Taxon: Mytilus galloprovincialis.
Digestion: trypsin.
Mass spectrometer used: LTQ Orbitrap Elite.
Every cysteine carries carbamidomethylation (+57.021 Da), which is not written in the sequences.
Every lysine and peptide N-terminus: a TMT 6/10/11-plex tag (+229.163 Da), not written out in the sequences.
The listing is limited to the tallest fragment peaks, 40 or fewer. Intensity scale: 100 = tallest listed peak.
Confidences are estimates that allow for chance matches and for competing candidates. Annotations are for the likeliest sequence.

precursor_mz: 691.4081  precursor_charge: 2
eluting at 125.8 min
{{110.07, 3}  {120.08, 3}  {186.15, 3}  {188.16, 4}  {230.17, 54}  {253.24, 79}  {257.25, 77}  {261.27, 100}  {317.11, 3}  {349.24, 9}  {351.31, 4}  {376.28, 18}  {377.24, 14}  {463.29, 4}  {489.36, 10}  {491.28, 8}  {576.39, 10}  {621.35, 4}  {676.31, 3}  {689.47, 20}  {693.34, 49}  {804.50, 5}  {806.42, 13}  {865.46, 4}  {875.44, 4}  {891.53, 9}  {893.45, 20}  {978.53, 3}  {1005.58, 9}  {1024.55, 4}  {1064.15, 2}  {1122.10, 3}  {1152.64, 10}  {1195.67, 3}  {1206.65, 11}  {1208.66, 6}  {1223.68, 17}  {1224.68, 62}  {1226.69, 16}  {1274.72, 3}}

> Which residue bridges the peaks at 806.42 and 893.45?
A residue mass of 87.03, that of serine (S), matches the observed gap of 87.03.

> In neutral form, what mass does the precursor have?
From (m/z − 1.00728) × 2 we get 1380.802 Da.

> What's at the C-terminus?
Lysine (K).

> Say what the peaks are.
376.28 y1, 489.36 y2, 576.39 y3, 689.47 y4, 804.50 y5, 891.53 y6, 1005.58 y7, 377.24 b1, 491.28 b2, 693.34 b4, 806.42 b5, 893.45 b6, 676.31 b4-NH3, 875.44 b6-H2O, 349.24 a1, 463.29 a2, 865.46 a6, 317.11 internal-NSD, 120.08 imm(F), 230.17 whole tag

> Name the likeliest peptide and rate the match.
1. FNSDLSLK | 99%

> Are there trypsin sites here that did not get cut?
No missed cleavages.

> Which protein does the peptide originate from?
Heterogeneous nuclear ribonucleoprotein U-like protein 1 (MGAL_10B089237, A0A8B6GMB0), residues 240 to 247.

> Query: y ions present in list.
y1, y2, y3, y4, y5, y6 and y7.